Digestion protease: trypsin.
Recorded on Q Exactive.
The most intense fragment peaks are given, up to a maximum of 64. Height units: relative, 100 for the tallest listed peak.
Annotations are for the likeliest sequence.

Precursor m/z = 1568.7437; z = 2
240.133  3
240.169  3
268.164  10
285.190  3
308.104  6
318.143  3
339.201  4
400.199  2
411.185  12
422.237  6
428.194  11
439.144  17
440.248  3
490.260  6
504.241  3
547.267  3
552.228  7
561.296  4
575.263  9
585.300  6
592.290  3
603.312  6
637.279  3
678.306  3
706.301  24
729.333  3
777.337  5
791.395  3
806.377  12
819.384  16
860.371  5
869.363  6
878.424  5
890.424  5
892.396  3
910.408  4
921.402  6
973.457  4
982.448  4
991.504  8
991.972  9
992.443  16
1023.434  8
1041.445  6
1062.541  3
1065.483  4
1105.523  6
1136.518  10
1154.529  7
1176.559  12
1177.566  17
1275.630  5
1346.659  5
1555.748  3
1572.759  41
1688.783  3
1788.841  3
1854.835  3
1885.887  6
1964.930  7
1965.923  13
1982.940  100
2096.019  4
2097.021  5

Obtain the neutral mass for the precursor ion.
The value is 3135.473 Da, the product of (m/z − 1.00728) and 2.

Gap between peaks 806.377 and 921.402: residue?
They sit 115.025 apart, and that matches aspartate (D) (residue mass 115.027).

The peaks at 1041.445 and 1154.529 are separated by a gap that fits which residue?
The interval measures 113.084 and matches leucine or isoleucine (L/I), residue mass 113.084.

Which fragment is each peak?
* 490.260 = y4
* 561.296 = y5
* 806.377 = y7
* 921.402 = y8
* 992.443 = y9
* 1105.523 = y10
* 1176.559 = y11
* 1275.630 = y12
* 1346.659 = y13
* 1572.759 = y15
* 1788.841 = y17
* 1885.887 = y18
* 1982.940 = y19
* 991.972 = y19 2+
* 2096.019 = y20
* 504.241 = b5
* 603.312 = b6
* 910.408 = b8
* 1041.445 = b9
* 1154.529 = b10
* 1964.930 = y19-H2O
* 1965.923 = y19-NH3
* 318.143 = b3-H2O
* 585.300 = b6-H2O
* 892.396 = b8-H2O
* 1023.434 = b9-H2O
* 1136.518 = b10-H2O
* 240.133 = int. APA
* 268.164 = int. PAV
* 308.104 = int. C[Carbamidomethyl]F
* 339.201 = int. APAV
* 411.185 = int. PPTD
* 428.194 = int. PAVC[Carbamidomethyl]
* 439.144 = int. C[Carbamidomethyl]FM
* 552.228 = int. C[Carbamidomethyl]FMI
* 575.263 = int. PAVC[Carbamidomethyl]F
* 637.279 = int. PPTDPE
* 706.301 = int. PAVC[Carbamidomethyl]FM
* 2097.021 = y20 isotope

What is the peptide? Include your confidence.
YTAPAVC[Carbamidomethyl]FMIPPTDPEAVAIADNMASQQK
Est. probability: 99%

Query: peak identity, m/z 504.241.
The ion b5 gives the peak at m/z 504.241; it corresponds to the first 5 residues (YTAPA), charge 1+.

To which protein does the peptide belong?
Periplakin (PPL, A0A671V0I1), residues 439 to 467.